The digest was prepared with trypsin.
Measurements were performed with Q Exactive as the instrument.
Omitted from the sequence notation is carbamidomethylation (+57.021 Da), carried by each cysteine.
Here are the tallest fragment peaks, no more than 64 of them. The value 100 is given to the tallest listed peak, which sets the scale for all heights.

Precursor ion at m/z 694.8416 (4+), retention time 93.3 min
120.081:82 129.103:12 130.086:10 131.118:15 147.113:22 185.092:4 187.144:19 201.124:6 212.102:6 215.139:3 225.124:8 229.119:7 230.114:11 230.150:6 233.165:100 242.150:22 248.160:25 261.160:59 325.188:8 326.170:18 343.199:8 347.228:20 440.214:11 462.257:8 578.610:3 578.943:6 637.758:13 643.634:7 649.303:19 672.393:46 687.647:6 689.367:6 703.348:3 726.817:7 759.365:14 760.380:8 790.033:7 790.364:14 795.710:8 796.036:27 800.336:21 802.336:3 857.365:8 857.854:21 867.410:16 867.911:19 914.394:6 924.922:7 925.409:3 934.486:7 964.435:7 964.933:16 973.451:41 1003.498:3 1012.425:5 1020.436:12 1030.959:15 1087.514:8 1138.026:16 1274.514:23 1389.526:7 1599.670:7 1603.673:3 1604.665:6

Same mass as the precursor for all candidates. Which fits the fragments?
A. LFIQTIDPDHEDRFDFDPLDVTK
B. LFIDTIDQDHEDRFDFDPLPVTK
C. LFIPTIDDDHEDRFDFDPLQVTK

Answer: A

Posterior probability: 99%
Identified fragments: 147.113 y1, 248.160 y2, 347.228 y3, 462.257 y4, 672.393 y6, 934.486 y8, 867.410 y14++, 578.610 y14+++, 924.922 y15++, 973.451 y16++, 649.303 y16+++, 1030.959 y17++, 687.647 y17+++, 1087.514 y18++, 1138.026 y19++, 261.160 b2, 129.103 y1-H2O, 130.086 y1-NH3, 230.150 y2-H2O, 790.364 y13-NH3++, 964.435 y16-H2O++, 964.933 y16-NH3++, 233.165 a2, 187.144 internal-TI-CO, 201.124 internal-VT, 212.102 internal-QT-H2O, 215.139 internal-TI, 229.119 internal-ID, 230.114 internal-QT, 242.150 internal-IQ, 325.188 internal-IQT-H2O, 326.170 internal-IDP, 343.199 internal-IQT, 120.081 imm. F, 578.943 y14+++ 13C, 867.911 y14++ 13C